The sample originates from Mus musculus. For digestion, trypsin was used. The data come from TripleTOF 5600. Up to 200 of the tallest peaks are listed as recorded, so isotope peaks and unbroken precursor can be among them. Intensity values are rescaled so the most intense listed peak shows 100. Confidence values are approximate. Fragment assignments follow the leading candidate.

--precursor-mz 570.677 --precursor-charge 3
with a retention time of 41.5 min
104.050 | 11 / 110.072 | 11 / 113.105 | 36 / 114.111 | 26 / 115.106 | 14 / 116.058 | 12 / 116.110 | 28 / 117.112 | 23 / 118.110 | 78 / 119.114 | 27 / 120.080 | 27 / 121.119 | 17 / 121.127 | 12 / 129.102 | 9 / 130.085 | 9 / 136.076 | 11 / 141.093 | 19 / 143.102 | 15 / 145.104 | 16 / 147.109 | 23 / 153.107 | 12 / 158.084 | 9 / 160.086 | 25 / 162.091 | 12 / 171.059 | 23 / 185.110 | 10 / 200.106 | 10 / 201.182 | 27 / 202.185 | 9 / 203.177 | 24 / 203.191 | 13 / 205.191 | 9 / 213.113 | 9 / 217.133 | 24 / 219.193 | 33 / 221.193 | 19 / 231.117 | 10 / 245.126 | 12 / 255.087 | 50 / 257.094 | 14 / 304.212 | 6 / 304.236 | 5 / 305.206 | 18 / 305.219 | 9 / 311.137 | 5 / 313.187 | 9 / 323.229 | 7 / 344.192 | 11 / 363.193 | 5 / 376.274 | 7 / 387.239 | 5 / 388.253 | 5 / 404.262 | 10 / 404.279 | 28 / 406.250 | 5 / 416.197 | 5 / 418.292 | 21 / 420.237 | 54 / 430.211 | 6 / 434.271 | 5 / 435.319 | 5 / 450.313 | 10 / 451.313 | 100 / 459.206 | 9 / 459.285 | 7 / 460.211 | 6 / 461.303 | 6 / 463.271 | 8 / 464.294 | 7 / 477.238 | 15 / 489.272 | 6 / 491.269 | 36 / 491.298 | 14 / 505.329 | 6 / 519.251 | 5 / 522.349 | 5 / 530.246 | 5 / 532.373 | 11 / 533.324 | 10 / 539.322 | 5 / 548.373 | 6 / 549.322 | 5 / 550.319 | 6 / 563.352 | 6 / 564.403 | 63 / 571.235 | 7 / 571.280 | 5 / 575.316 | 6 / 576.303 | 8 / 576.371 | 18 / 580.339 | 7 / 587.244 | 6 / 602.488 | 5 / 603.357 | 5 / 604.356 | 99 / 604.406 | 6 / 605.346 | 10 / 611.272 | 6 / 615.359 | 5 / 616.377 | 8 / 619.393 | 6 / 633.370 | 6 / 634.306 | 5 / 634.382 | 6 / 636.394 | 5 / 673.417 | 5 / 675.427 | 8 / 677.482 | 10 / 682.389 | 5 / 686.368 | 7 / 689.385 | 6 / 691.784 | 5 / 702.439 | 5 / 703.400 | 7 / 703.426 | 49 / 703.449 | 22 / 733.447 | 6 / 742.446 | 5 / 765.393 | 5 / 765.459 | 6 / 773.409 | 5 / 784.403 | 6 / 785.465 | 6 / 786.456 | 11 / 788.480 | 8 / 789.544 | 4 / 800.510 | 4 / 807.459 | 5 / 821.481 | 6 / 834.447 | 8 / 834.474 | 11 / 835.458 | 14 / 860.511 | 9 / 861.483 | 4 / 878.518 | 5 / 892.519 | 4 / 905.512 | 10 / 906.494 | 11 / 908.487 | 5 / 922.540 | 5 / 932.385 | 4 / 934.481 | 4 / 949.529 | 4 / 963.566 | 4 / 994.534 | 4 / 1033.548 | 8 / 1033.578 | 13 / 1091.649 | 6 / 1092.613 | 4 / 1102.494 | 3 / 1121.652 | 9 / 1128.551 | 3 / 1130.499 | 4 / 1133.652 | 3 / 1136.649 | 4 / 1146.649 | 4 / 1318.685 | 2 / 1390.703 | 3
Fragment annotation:
- y1 +K(itraq8), 451.313
- y2 +L, 564.403
- y3 +I, 677.482
- b1 +(itraq8)-D, 420.237
- b2 +A, 491.269
- b3 +L, 604.356
- b4 +V, 703.426
- b5 +M, 834.474
- b6 +A, 905.512
- b7 +Q, 1033.578
- b8 +I, 1146.649
- a2, 463.271
- a3, 576.371
- a4, 675.427
- internal-AQI, 313.187
- internal-VMAQ, 430.211
- M immonium, 104.050
- tag reporter, 113.105
- tag reporter, 114.111
- tag reporter, 115.106
- tag reporter, 116.110
- tag reporter, 117.112
- tag reporter, 118.110
- tag reporter, 119.114
- tag reporter, 121.119
Best hit: (itraq8)-DALVMAQILK(itraq8)
Reliability: fairly confident
Chemical formula: C63[13C]14H136N18[15N]2O20S | Matched intensity: 38% | Cleavages seen: 9 of 9 | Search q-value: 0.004 | Source protein: Transcription initiation factor TFIID subunit 9B (Taf9b, Q6NZA9) | Order not fixed by the main ion series: none